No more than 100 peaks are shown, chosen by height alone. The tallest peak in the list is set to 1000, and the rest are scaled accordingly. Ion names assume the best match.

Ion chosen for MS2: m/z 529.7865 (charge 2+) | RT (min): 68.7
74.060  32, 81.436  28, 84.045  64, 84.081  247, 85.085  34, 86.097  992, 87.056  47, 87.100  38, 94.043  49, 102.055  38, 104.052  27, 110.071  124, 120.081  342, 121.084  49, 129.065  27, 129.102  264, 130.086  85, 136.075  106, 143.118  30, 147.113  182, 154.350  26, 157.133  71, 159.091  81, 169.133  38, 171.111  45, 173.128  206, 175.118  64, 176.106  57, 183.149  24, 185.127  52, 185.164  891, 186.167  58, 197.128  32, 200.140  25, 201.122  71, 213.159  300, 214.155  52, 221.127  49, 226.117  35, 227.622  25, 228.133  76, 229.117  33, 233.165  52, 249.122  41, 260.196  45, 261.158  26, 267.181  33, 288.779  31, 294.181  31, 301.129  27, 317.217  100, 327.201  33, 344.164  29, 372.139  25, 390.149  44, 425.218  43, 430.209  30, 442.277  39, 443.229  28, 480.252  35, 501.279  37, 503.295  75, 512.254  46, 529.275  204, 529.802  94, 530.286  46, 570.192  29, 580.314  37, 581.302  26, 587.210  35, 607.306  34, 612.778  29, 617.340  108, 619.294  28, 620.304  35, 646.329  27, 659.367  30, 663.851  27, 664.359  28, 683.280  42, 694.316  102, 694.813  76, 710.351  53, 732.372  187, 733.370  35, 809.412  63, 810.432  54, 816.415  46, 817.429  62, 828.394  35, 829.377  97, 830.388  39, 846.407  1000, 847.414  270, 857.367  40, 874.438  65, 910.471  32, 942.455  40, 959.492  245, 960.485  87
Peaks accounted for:
y1 +K: 147.113
y2 +I: 260.196
y3 +G: 317.217
y4 +W: 503.295
y5 +N: 617.340
y6 +D: 732.372
y7 +N: 846.407
y8 +L: 959.492
y8++: 480.252
b2 +VL: 213.159
b3 +N: 327.201
y1-H2O: 129.102
y1-NH3: 130.086
y7-H2O: 828.394
y7-NH3: 829.377
a2: 185.164
GI-CO internal: 143.118
GI internal: 171.111
LN-CO internal: 200.140
LN internal: 228.133
NW internal: 301.129
immonium K-NH3: 84.081
immonium L/I: 86.097
immonium N: 87.056
immonium W: 159.091
immonium K-NH3 13C: 85.085
immonium L/I 13C: 87.100
a2 13C: 186.167
y6 13C: 733.370
y7-NH3 13C: 830.388
y7 13C: 847.414
Top hit: VLNDNWGIK
ID confidence: 0.99
Chemical formula: C48H75N13O14
Theoretical neutral mass: 1057.5556 Da
Precursor error: +2.6 ppm
Intensity explained: 61%
Bonds covered: 8 of 8
Stretches of unproven order: none

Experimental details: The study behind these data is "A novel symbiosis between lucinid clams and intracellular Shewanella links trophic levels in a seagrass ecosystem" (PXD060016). The sample: organism: Loripes orbiculatus with symbionts (Candidatus Thiodiazotropha taylori, Shewanella sp.); material: gill tissue; setting: intertidal seagrass sediment. Protease used: trypsin. Instrument: Q Exactive HF; fragmentation: HCD.